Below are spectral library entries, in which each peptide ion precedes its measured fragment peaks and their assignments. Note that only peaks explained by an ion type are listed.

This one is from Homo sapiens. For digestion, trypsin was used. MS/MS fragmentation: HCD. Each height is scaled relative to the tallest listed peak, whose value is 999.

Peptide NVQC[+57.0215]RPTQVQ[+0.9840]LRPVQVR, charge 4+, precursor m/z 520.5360
622.67  999 y15+++
186.12  594 a2
579.99  338 y14+++
434.28  216 y7++
274.19  170 y2
711.92  129 y12++ isotope
656.03  129 y16+++ isotope
214.12  122 b2
175.12  116 y1
711.41  109 y12++
200.14  88 int(VQ-CO)
655.70  85 y16+++
548.34  71 y9++
101.07  59 imm Q
598.37  57 y5
498.80  51 y8++
228.13  27 int(VQ)
112.09  19 imm R-NH3
526.65  17 y13+++
325.15  16 b3-NH3
662.88  15 y11++
P(correct): 95%

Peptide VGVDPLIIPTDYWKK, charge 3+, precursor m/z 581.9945
937.48  999 y7
129.10  354 a2
1050.56  332 y8
157.10  321 b2
694.41  294 b7
136.08  279 imm Y
469.24  274 y7++
324.23  253 int(PLI)
326.17  204 int(DPL)
147.11  154 y1
439.25  144 int(DPLI)
159.09  131 imm W
371.19  115 b4
919.46  107 y7-H2O
1163.64  102 y9
477.20  94 int(PTDY)
663.27  91 int(PTDYW)
624.36  78 y4
461.29  48 y3
739.37  48 y5
437.31  45 int(PLII)
275.21  42 y2
130.09  41 y1-NH3
314.14  36 int(PTD)
272.12  36 int(GVD)
468.25  36 b5
P(correct): 99%